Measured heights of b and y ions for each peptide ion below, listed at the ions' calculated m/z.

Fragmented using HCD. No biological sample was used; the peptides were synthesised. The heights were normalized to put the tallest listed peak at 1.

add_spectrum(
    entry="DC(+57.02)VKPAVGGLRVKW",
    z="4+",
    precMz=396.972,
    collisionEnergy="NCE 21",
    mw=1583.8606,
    m_z=np.array([205.097,252.118,276.065,305.524,361.554,375.133,379.737,404.252,408.248,437.275,457.782,490.618,493.301,541.827,671.318]),
    i=np.array([0.133,0.044,0.226,0.044,0.214,0.054,0.036,0.160,0.670,0.455,0.276,0.225,0.151,1.000,0.064]),
    ion=["y1+","b4++","b2+","y8+++","y10+++","b3+","y6++","y11+++","y7++","y12+++","y8++","y13+++","y9++","y10++","b6+"]
)

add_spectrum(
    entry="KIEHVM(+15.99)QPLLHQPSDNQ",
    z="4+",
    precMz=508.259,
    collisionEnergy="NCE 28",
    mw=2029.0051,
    m_z=np.array([147.076,261.119,371.229,377.699,441.729,448.248,490.255,490.934,508.288,523.285,546.797,552.296,590.638,603.339,628.653,634.644,671.869,735.898,754.392,882.450,885.454]),
    i=np.array([0.625,0.026,0.018,0.066,0.292,0.027,0.135,0.217,1.000,0.032,0.082,0.324,0.446,0.023,0.271,0.240,0.106,0.219,0.035,0.046,0.152]),
    ion=["y1+","y2+","b3+","b6++","b7++","b11+++","b8++","b12+++","b4+","b13+++","b9++","b14+++","b15+++","b10++","b16+++","y16+++","b11++","b12++","b6+","b7+","b15++"]
)

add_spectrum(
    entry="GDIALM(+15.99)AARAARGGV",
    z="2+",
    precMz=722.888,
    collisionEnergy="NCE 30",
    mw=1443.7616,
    m_z=np.array([232.129,286.140,357.177,388.230,414.744,470.261,530.305,607.327,617.296,636.864,664.349,688.333,1057.546]),
    i=np.array([0.051,0.092,0.173,0.022,0.021,0.052,0.054,0.149,0.020,1.000,0.046,0.030,0.035]),
    ion=["y3+","b3+","b4+","y4+","y9++","b5+","y6+","b12++","b6+","y13++","b14++","b7+","b11+"]
)

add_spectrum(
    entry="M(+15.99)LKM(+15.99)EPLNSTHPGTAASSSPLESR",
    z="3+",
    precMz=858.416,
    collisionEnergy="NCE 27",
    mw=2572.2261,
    m_z=np.array([261.127,262.151,389.222,601.330,630.315,657.813,665.300,862.427,933.464,954.974,1004.501,1019.495,1093.013,1157.061,1162.570,1259.623,1314.618]),
    i=np.array([0.233,0.240,0.174,0.158,0.717,0.386,0.154,0.220,0.200,0.407,0.130,0.167,0.215,0.147,0.160,1.000,0.183]),
    ion=["b2+","y2+","b3+","y5+","y13++","b11++","b5+","y8+","y9+","y19++","y10+","y20++","y21++","y22++","y12+","y13+","b11+"]
)

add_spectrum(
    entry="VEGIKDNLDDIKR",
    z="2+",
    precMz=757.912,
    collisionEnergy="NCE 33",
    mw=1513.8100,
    m_z=np.array([175.119,229.118,286.140,303.214,399.224,416.298,527.319,531.325,558.804,615.346,642.346,643.857,646.352,708.378,756.389,759.436,869.473,873.479,988.506,1116.601,1212.611,1229.685,1286.706,1340.706,1415.749]),
    i=np.array([0.473,0.406,0.996,0.111,0.104,0.393,0.033,0.336,0.728,0.124,0.118,0.838,0.190,0.371,0.065,0.142,0.022,0.468,1.000,0.822,0.040,0.051,0.231,0.045,0.029]),
    ion=["y1+","b2+","b3+","y2+","b4+","y3+","b5+","y4+","y9++","y10++","b6+","y11++","y5+","y12++","b7+","y6+","b8+","y7+","y8+","y9+","b11+","y10+","y11+","b12+","y12+"]
)

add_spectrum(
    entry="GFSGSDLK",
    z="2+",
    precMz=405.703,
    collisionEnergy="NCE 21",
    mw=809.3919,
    m_z=np.array([147.113,205.097,260.197,292.129,303.658,377.193,519.277,606.309]),
    i=np.array([0.089,0.248,0.134,0.043,0.038,0.075,0.138,1.000]),
    ion=["y1+","b2+","y2+","b3+","y6++","y7++","y5+","y6+"]
)

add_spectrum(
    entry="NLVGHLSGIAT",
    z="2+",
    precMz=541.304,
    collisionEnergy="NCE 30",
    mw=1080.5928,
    m_z=np.array([120.066,191.103,228.134,327.203,361.203,361.208,384.224,389.714,446.256,448.240,481.775,521.283,561.324,634.367,698.383,721.399,755.405,778.421,854.473,891.505,962.542,967.557]),
    i=np.array([1.000,0.793,0.549,0.207,0.008,0.008,0.012,0.061,0.038,0.007,0.018,0.152,0.016,0.262,0.029,0.138,0.131,0.774,0.312,0.954,0.336,0.012]),
    ion=["y1+","y2+","b2+","b3+","b7++","y4+","b4+","b8++","b9++","y5+","b10++","b5+","y6+","b6+","y7+","b7+","y8+","b8+","y9+","b9+","b10+","y10+"]
)

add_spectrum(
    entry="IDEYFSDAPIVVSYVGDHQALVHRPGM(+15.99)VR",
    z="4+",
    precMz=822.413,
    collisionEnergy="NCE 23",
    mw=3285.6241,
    m_z=np.array([175.119,229.118,358.161,521.224,646.664,668.293,679.686,708.886,712.709,750.404,766.399,782.755,794.910,806.434,844.776,868.457,873.787,922.810,925.976,969.492,977.164,1019.026,1068.560,1173.629,1266.661]),
    i=np.array([0.051,0.638,0.963,0.438,0.039,0.262,0.071,0.126,0.105,0.065,0.117,0.779,0.366,0.480,0.442,0.119,1.000,0.795,0.103,0.351,0.138,0.289,0.103,0.215,0.061]),
    ion=["y1+","b2+","b3+","b4+","y17+++","b5+","y18+++","y12++","y19+++","y20+++","y13++","y21+++","y14++","y22+++","y23+++","y7+","y24+++","y25+++","y16++","y17++","y26+++","y18++","y19++","y21++","y23++"]
)

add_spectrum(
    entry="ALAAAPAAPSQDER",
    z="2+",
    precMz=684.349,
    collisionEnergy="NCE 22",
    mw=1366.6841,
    m_z=np.array([175.119,185.128,256.166,304.162,327.203,398.240,401.688,419.188,485.733,495.293,521.252,547.247,556.770,566.330,592.289,634.279,637.367,648.831,731.332,734.420,802.369,873.406,949.510,970.459,1041.496,1064.537,1112.533,1183.570,1193.580]),
    i=np.array([0.003,0.038,0.090,0.021,0.219,0.426,0.003,0.003,0.272,0.018,0.089,0.002,0.016,0.037,0.035,0.003,0.071,0.003,0.170,0.001,0.045,0.027,0.001,1.000,0.095,0.003,0.030,0.019,0.001]),
    ion=["y1+","b2+","b3+","y2+","b4+","b5+","y7++","y3+","y9++","b6+","y10++","y4+","y11++","b7+","y12++","y5+","b8+","y13++","y6+","b9+","y7+","y8+","b11+","y9+","y10+","b12+","y11+","y12+","b13+"]
)

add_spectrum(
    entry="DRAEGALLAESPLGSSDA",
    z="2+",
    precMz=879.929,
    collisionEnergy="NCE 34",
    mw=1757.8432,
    m_z=np.array([205.082,272.135,292.114,343.172,379.146,436.167,449.243,472.215,513.764,549.251,600.274,605.807,646.304,662.349,690.859,713.358,733.336,826.442,897.479,933.416,1026.521,1046.500,1113.553,1159.584,1210.606,1323.690,1380.712,1467.744]),
    i=np.array([0.301,0.074,0.197,0.036,0.057,0.191,0.160,0.235,0.077,0.094,0.236,0.037,1.000,0.020,0.020,0.661,0.296,0.967,0.524,0.030,1.000,0.023,0.793,0.024,0.029,0.165,0.096,0.024]),
    ion=["y2+","b2+","y3+","b3+","y4+","y5+","b9++","b4+","b10++","y6+","b6+","b12++","y7+","b13++","b14++","b7+","y8+","b8+","b9+","y10+","b10+","y11+","b11+","y12+","b12+","b13+","b14+","b15+"]
)